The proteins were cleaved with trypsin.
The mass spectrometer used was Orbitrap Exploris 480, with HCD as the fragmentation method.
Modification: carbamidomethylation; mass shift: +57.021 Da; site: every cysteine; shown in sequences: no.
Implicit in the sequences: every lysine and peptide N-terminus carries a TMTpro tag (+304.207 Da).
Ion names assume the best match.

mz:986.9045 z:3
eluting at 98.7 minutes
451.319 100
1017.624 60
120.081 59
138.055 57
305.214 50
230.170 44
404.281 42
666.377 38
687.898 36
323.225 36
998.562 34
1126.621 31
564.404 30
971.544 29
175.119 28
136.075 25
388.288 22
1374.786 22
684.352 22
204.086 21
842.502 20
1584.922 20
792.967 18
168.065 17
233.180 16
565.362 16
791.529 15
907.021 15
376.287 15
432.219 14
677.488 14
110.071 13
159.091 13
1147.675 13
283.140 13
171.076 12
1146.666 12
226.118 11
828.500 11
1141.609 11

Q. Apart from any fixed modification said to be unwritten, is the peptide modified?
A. Yes - deamidation on Q13.

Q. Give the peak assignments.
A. 451.319 (y(1) +K), 564.404 (y(2) +I), 677.488 (y(3) +L), 791.529 (y(4) +N), 1017.624 (y(6) +PQ[Deamidated]), 1146.666 (y(7) +E), 404.281 (b(1) +V), 666.377 (b(3) +FD), 1374.786 (b(6) +EFK), 687.898 (b(6)^2), 1584.922 (b(8) +PL), 792.967 (b(8)^2), 842.502 (b(9)^2 +V), 907.021 (b(10)^2 +E), 971.544 (b(11)^2 +E), 1141.609 (b(14)^2 +PQ[Deamidated]N), 376.287 (a(1)), 120.081 (F immonium), 305.214 (cleaved tag), 1147.675 (y(7) M+1)

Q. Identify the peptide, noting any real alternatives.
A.
1) VFDEFKPLVEEPQ[Deamidated]NLIK | 90%
2) VFDEFKPLVEEPQN[Deamidated]LIK | 5%

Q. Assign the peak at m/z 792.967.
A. m/z 792.967 is due to b(8)^2, that is, the first 8 residues (VFDEFKPL), charge 2+.

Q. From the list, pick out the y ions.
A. y1, y2, y3, y4, y6 and y7.